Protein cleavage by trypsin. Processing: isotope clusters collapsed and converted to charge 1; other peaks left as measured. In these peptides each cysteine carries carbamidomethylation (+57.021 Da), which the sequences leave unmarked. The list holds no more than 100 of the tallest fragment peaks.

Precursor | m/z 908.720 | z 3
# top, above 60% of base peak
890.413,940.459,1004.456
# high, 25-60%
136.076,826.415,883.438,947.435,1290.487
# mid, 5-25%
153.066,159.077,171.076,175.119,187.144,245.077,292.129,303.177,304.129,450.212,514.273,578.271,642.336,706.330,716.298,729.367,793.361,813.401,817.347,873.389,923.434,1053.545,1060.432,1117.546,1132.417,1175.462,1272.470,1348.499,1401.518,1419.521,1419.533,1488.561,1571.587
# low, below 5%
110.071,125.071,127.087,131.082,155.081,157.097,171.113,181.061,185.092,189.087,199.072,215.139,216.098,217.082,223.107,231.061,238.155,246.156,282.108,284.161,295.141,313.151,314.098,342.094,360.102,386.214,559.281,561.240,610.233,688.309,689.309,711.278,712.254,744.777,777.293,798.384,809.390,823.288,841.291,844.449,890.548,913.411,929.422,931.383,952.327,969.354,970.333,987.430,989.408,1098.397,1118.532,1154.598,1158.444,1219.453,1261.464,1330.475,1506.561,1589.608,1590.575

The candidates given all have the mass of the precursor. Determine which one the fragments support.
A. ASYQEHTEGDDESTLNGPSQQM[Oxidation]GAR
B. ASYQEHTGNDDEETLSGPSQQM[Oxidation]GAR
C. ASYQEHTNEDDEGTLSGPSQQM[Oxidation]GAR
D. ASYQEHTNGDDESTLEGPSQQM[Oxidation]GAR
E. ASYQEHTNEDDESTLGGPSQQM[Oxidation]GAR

(E)
Matched b and y ions by option: 12 for A, 12 for B, 17 for C, 13 for D and 20 for E.

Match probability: 99%
What each peak is:
- 175.119: y1
- 246.156: y2
- 303.177: y3
- 450.212: y4
- 578.271: y5
- 706.330: y6
- 793.361: y7
- 890.413: y8
- 947.435: y9
- 1004.456: y10
- 1117.546: y11
- 159.077: b2
- 716.298: b6
- 817.347: b7
- 931.383: b8
- 1060.432: b9
- 1175.462: b10
- 1290.487: b11
- 1419.533: b12
- 1506.561: b13
- 386.214: y4-CH4SO
- 514.273: y5-CH4SO
- 642.336: y6-CH4SO
- 689.309: y6-NH3
- 729.367: y7-CH4SO
- 826.415: y8-CH4SO
- 873.389: y8-NH3
- 883.438: y9-CH4SO
- 929.422: y9-H2O
- 940.459: y10-CH4SO
- 987.430: y10-NH3
- 1053.545: y11-CH4SO
- 1154.598: y12-CH4SO
- 304.129: b3-H2O
- 1272.470: b11-H2O
- 1401.518: b12-H2O
- 1488.561: b13-H2O
- 744.777: b13-H2O²⁺
- 1589.608: b14-H2O
- 1590.575: b14-NH3
- 131.082: a2
- 688.309: a6
- 127.087: GP-CO internal
- 155.081: GP internal
- 157.097: PS-CO internal
- 171.076: ST-H2O internal
- 171.113: LG internal
- 185.092: PS internal
- 187.144: TL-CO internal
- 189.087: ST internal
- 199.072: ES-H2O internal
- 215.139: TL internal
- 216.098: TN internal
- 217.082: ES internal
- 231.061: DD internal
- 245.077: ED internal
- 292.129: YQ internal
- 295.141: PSQ-H2O internal
- 313.151: PSQ internal
- 342.094: EDD-H2O internal
- 360.102: EDD internal
- 110.071: imm. H
- 136.076: imm. Y